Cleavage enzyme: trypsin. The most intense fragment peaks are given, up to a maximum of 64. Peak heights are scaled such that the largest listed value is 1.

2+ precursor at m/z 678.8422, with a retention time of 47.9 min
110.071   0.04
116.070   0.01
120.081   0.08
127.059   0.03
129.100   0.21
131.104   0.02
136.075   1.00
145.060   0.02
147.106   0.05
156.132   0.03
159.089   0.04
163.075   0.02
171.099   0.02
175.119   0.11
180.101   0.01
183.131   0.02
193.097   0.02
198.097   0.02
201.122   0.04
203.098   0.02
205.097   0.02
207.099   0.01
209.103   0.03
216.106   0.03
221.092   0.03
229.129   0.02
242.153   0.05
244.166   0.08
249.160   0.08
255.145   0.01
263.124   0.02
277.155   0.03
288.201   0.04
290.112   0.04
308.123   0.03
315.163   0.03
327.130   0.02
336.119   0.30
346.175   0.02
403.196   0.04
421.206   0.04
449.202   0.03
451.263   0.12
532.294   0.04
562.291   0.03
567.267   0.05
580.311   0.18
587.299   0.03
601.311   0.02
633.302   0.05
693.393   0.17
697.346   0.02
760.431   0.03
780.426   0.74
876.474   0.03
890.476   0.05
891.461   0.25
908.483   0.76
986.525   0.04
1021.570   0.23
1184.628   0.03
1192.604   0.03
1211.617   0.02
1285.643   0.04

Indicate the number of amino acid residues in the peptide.
11 residues long.

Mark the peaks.
immonium Y = 136.075; a2 = 145.060; y1 = 175.119; internal-SI = 201.122; internal-YL-CO = 249.160; internal-YL = 277.155; y2 = 288.201; a3 = 308.123; b3 = 336.119; a4 = 421.206; b4 = 449.202; y3 = 451.263; y4-H2O = 562.291; y4 = 580.311; y5 = 693.393; y6 = 780.426; y7-H2O = 890.476; y7-NH3 = 891.461; y7 = 908.483; y8 = 1021.570; y9 = 1184.628

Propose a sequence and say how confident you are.
GDYLQSIEYLR
Match confidence: 99%